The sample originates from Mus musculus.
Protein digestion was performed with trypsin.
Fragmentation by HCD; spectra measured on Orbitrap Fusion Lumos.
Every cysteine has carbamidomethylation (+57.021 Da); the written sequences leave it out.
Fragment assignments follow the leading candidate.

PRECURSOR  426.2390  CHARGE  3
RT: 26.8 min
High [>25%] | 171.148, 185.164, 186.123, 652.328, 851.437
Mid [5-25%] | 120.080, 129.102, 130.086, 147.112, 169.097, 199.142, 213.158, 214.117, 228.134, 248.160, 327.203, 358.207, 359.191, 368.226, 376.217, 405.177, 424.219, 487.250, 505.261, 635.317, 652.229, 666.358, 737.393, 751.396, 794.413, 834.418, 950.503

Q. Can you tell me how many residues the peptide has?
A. Residue count: 10.

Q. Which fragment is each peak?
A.
y1-H2O	129.102
y1-NH3	130.086
y1	147.112
a2	185.164
b2	213.158
b3	327.203
y3	424.219
y4	666.358
y5	737.393
y6	851.437
y7	950.503

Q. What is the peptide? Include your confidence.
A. VINVNAK[GG]NYK, 0.99
Probably co-isolated: VVFEQTK/2 at m/z 425.74, with b2 199.142, y2 248.160, y3 376.217, y4 505.261, y5 652.328, y6 751.396